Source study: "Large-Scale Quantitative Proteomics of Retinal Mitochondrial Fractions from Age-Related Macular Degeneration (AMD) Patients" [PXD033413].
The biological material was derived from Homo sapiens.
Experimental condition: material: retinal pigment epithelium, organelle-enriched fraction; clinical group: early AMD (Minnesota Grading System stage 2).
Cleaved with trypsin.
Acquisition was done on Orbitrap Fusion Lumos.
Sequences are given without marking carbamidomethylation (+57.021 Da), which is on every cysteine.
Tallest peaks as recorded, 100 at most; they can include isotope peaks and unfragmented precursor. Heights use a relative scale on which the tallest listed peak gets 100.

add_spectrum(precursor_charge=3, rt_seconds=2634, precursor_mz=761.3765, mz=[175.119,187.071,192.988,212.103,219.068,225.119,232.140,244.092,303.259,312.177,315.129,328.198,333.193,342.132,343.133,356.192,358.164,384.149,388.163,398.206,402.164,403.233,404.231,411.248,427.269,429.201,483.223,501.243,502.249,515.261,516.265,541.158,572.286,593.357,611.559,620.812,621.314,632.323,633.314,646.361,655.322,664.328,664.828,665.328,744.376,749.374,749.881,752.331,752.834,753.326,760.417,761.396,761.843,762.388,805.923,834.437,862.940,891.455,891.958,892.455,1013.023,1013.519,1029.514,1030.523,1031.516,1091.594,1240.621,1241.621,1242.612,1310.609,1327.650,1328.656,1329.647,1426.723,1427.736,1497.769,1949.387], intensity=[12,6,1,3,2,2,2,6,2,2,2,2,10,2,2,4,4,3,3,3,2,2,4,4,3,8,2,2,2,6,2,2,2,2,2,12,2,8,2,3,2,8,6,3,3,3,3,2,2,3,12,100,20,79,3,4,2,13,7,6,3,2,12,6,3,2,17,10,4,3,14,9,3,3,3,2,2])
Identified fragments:
175.119: y1 +R
404.231: y3 +TQ
632.323: y5 +PM
1029.514: y9
515.261: y9^2+
572.286: y10^2+ +N
1240.621: y11 +P
620.812: y11^2+
1327.650: y12 +S
664.328: y12^2+
1426.723: y13 +V
1497.769: y14 +A
749.374: y14^2+
805.923: y15^2+ +L
834.437: y16^2+ +G
862.940: y17^2+ +G
891.455: y18^2+ +G
1013.023: y21^2+ +GSV
315.129: b4
402.164: b5 +S
501.243: b6 +V
1310.609: y12-NH3
655.322: y12-H2O^2+
384.149: b5-H2O
483.223: b6-H2O
187.071: internal GE
212.103: internal PN
244.092: internal GEG
398.206: internal VSPN
621.314: y11^2+ 13C
664.828: y12^2+ 13C
665.328: y12^2+ 13C2
749.881: y14^2+ 13C
891.958: y18^2+ 13C
892.455: y18^2+ 13C2
1013.519: y21^2+ 13C
1030.523: y9 13C
1241.621: y11 13C
1328.656: y12 13C
1427.736: y13 13C
Rank 1: AGEGSVGGGLAVSPNPGDKPMTQR
ID confidence: almost certain
Precursor error: -1.9 ppm
Bonds covered: 16 of 23
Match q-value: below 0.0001
Source protein: Membrane protein FAM174A (FAM174A, Q8TBP5)
Taxon: Homo sapiens
Neutral mass: 2281.108 Da
Stretches of unproven order: A1-E3, P16-K19, P20-M21, T22-Q23